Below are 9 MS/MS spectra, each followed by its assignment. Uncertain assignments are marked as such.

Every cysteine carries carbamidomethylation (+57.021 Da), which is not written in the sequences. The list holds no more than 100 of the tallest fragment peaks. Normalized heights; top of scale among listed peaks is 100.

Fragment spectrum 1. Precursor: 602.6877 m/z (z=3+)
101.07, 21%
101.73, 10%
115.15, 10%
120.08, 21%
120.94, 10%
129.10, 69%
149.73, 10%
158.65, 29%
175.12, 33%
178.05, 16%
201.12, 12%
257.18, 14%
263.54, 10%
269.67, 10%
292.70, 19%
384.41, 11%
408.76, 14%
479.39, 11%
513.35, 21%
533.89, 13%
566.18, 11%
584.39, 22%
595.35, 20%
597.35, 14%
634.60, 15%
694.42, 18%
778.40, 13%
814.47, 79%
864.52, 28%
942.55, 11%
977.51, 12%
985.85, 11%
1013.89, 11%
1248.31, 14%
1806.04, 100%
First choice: [Gln->pyro-Glu]-QLEKIVGLQTEAPLKR
Match probability: 0.90
What each peak is: 101.07 [imm. Q], 175.12 [y1], 257.18 [y4²⁺], 292.70 [y5²⁺], 513.35 [y4], 584.39 [y5], 595.35 [b5], 597.35 [y11-H2O²⁺], 694.42 [b6], 814.47 [y7], 864.52 [b8], 942.55 [y8], 1806.04 [prec]

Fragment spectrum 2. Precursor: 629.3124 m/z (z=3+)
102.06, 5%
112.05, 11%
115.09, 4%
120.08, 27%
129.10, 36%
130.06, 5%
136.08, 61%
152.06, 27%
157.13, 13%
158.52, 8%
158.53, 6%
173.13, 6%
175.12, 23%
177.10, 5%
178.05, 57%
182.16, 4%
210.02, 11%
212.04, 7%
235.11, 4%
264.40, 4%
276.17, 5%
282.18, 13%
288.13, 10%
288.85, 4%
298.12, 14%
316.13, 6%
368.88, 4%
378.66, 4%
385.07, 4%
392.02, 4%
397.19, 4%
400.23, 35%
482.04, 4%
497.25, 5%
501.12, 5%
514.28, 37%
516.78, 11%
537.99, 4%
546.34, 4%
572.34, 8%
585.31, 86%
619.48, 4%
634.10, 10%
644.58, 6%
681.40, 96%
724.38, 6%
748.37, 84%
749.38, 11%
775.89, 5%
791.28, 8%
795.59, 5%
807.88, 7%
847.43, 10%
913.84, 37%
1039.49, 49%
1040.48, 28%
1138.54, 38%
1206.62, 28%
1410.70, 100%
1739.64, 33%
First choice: ALLMHGTEGEVYANPQR
Match probability: 0.90
What each peak is: 102.06 [imm. E], 136.08 [imm. Y], 157.13 [a2], 175.12 [y1], 400.23 [y3], 497.25 [y4-NH3], 514.28 [y4], 585.31 [y5], 724.38 [b7], 748.37 [y6], 847.43 [y7], 1039.49 [b10], 1138.54 [b11]

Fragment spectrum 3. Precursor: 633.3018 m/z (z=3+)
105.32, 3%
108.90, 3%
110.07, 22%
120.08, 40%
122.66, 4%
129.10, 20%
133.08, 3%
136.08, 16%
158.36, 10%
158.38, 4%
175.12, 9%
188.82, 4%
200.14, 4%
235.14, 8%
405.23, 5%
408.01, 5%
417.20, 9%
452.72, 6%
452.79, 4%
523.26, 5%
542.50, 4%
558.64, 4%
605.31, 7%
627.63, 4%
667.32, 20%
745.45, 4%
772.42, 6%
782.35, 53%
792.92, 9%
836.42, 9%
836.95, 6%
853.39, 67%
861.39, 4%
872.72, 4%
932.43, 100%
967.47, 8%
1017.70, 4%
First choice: FKDHDFAAIADFDMVR
Match probability: 0.90
What each peak is: 110.07 [imm. H], 120.08 [imm. F], 175.12 [y1], 405.23 [y3], 667.32 [y5], 782.35 [y6], 853.39 [y7], 861.39 [b7], 932.43 [b8]

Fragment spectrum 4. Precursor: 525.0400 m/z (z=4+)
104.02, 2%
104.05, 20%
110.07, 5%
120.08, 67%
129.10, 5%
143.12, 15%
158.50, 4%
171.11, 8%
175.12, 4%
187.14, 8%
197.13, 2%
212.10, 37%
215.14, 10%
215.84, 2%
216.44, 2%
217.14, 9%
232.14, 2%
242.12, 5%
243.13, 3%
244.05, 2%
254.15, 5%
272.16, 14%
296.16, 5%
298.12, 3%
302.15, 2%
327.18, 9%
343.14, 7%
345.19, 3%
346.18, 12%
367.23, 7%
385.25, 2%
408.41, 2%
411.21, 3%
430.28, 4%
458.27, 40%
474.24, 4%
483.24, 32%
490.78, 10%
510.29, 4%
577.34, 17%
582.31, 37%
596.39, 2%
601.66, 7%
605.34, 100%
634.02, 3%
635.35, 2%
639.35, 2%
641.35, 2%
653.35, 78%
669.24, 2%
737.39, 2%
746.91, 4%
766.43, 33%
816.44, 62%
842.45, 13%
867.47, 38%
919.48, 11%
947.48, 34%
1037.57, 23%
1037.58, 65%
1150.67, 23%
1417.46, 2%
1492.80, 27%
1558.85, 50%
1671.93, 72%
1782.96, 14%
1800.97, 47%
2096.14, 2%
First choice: RSTIFPNMIGLTIAVHNGR
Match probability: 0.99
What each peak is: 104.05 [imm. M], 110.07 [imm. H], 120.08 [imm. F], 143.12 [int. IG-CO], 171.11 [int. IG], 175.12 [y1], 187.14 [int. TI-CO], 197.13 [int. TI-H2O], 212.10 [int. PN], 215.14 [int. TI], 232.14 [y2], 242.12 [y4²⁺], 254.15 [int. GLT-H2O], 272.16 [int. GLT], 302.15 [int. MIG], 327.18 [y6²⁺], 343.14 [int. PNM], 345.19 [b3], 346.18 [y3], 385.25 [int. IGLT], 430.28 [a4], 458.27 [b4], 474.24 [b8²⁺], 483.24 [y4], 490.78 [y9²⁺], 510.29 [y10-H2O²⁺], 577.34 [a5], 582.31 [y5], 605.34 [b5], 641.35 [y12²⁺], 653.35 [y6], 746.91 [y14²⁺], 766.43 [y7], 816.44 [b7], 867.47 [y8], 919.48 [a8], 947.48 [b8], 1037.58 [y10], 1150.67 [y11], 1492.80 [y14]

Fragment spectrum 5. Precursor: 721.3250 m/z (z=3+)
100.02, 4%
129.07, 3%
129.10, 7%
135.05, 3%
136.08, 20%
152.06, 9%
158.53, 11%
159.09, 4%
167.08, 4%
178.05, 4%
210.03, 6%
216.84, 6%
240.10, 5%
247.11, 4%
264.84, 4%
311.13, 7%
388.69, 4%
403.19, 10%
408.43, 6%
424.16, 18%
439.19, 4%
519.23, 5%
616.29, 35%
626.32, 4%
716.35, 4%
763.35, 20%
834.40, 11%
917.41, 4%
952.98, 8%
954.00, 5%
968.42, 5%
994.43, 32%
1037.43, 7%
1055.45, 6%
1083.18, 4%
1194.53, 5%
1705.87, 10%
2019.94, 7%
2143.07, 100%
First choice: HGDNPLNGYSICAFPDAADK
Match probability: 0.90
What each peak is: 129.10 [y1-H2O], 136.08 [imm. Y], 403.19 [b8²⁺], 424.16 [b4], 519.23 [b10-H2O²⁺], 616.29 [y6], 763.35 [y7], 834.40 [y8], 968.42 [b9], 994.43 [y9], 1037.43 [b10-H2O], 1055.45 [b10], 1194.53 [y11]

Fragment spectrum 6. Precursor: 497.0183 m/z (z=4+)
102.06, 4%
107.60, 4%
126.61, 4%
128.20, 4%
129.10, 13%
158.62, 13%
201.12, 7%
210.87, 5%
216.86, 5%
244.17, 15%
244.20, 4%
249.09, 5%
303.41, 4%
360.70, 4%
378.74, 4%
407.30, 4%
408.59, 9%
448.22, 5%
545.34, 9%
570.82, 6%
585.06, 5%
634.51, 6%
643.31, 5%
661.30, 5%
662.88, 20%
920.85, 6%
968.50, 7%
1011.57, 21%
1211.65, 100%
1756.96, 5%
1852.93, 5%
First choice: M[Oxidation]TIGEIIAEPLRTYHPK
Match probability: 0.90
What each peak is: 102.06 [imm. E], 129.10 [y1-H2O], 244.17 [y2], 249.09 [b2], 570.82 [y9²⁺], 643.31 [b6-H2O], 662.88 [y11²⁺], 1011.57 [y8], 1211.65 [y10]

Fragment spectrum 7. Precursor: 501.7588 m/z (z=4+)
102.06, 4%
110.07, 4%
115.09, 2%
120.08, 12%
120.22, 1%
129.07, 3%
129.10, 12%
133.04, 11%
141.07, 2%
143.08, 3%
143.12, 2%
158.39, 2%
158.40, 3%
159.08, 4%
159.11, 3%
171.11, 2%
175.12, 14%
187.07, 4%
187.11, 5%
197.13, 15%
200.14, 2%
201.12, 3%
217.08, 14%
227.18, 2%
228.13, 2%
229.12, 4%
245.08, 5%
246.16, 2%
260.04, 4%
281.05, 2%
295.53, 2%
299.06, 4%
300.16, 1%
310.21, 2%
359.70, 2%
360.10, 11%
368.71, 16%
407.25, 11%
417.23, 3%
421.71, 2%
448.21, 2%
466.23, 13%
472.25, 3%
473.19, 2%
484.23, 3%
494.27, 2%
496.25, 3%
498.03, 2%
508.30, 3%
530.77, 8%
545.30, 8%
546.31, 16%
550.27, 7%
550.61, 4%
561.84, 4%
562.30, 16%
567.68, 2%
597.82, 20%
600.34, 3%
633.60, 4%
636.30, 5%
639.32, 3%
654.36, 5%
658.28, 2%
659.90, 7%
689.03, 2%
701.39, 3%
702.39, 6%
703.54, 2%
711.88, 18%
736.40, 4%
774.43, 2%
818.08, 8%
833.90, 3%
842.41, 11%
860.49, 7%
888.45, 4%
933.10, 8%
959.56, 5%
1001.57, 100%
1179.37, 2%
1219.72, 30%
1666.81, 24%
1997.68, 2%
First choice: [Gln->pyro-Glu]-QIIDEDLASGKHTTVHTR
Match probability: 0.90
What each peak is: 102.06 [imm. E], 110.07 [imm. H], 175.12 [y1], 197.13 [a2], 300.16 [int. DLA], 310.21 [a3], 360.10 [int. DED], 562.30 [y10²⁺], 597.82 [y11²⁺], 654.36 [y12²⁺], 711.88 [y13²⁺], 833.90 [y15²⁺], 1666.81 [y15]

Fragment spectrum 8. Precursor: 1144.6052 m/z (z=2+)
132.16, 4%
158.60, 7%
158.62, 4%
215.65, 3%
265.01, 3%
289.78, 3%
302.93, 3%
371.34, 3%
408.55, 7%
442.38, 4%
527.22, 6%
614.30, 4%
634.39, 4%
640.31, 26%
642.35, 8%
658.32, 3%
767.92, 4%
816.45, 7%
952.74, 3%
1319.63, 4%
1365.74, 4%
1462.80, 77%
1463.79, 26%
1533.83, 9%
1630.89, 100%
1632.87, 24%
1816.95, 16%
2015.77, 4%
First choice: AGEITWPAPPIQVSAQPQAAQK
Match probability: 0.90
What each peak is: 640.31 [b6-H2O], 642.35 [y6], 658.32 [b6], 1365.74 [y13], 1462.80 [y14], 1533.83 [y15], 1630.89 [y16], 1816.95 [y17]

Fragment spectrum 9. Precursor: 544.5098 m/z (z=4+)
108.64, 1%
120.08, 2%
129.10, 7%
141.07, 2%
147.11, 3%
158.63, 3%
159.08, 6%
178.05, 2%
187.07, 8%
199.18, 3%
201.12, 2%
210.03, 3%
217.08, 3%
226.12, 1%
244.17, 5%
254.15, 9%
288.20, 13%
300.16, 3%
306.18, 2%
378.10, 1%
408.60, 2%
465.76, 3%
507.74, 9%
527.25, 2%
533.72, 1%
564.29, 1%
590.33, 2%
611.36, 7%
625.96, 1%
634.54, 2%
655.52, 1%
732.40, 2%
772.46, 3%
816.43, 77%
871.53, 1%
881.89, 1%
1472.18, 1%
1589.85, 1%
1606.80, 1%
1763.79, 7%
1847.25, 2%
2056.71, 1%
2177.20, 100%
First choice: KKGEHAYDMTLSYQNFDK
Match probability: 0.60
What each peak is: 120.08 [imm. F], 129.10 [b2²⁺], 147.11 [y1], 507.74 [y8²⁺]

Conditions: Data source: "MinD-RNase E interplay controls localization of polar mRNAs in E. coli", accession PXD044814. The sample was sourced from Escherichia coli. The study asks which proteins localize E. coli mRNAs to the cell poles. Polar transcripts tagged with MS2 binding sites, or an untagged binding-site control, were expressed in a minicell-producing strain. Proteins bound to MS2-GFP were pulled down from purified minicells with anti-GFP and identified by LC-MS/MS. Proteolysis: trypsin. Source instrument: Q Exactive Plus. Note that fragments of known charge are reported as if singly charged.